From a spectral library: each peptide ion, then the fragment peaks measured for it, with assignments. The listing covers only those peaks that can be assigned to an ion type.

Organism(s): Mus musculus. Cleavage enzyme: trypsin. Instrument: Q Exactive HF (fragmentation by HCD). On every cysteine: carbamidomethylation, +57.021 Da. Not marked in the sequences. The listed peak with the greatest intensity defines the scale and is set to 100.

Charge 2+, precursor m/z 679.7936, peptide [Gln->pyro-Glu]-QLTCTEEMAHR
110.072 91 imm. H
133.043 68 imm. C(cam)
158.093 19 y1-NH3
175.119 100 y1
197.129 33 a2
213.087 29 int. TE-H2O
225.123 18 b2
231.098 11 int. TE
262.085 28 int. TC
295.151 16 y2-NH3
298.176 15 a3
308.161 12 b3-H2O
312.178 33 y2
326.171 70 b3
383.215 38 y3
496.243 16 y4-H2O
514.256 64 y4
643.299 54 y5
772.342 86 y6
855.376 17 y7-H2O
873.391 85 y7
1033.421 33 y8
Match confidence: 90%

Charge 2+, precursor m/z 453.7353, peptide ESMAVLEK
129.103 100 y1-H2O
130.087 59 y1-NH3
147.113 77 y1
189.087 15 a2
199.072 21 b2-H2O
217.082 8 b2
258.145 59 y2-H2O
276.156 50 y2
284.197 12 int. AVL
290.117 7 int. SMA
302.154 17 int. MAV
330.112 76 b3-H2O
389.240 73 y3
401.150 27 b4-H2O
488.309 47 y4
559.346 69 y5
690.388 18 y6
Match confidence: 99%

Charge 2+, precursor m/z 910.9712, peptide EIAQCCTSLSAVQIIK
129.102 61 y1-H2O
130.086 20 y1-NH3
133.043 21 imm. C(cam)
147.113 46 y1
171.113 15 int. AV
200.104 50 int. AQ
215.139 100 a2
225.124 20 b2-H2O
228.135 14 int. VQ
242.150 14 int. QI
243.134 54 b2
260.197 37 y2
296.161 36 b3-H2O
313.188 20 int. IAQ
321.069 14 int. CC
360.134 19 int. AQC
373.282 20 y3
422.116 12 int. CCT
424.220 22 b4-H2O
483.330 13 y4-H2O
484.313 17 y4-NH3
501.341 40 y4
584.251 15 b5-H2O
600.408 25 y5
671.446 13 y6
758.479 41 y7
871.561 23 y8
958.592 36 y9
1059.638 20 y10
1219.673 13 y11
1379.703 12 y12
1380.704 13 y12 13C
Match confidence: 99%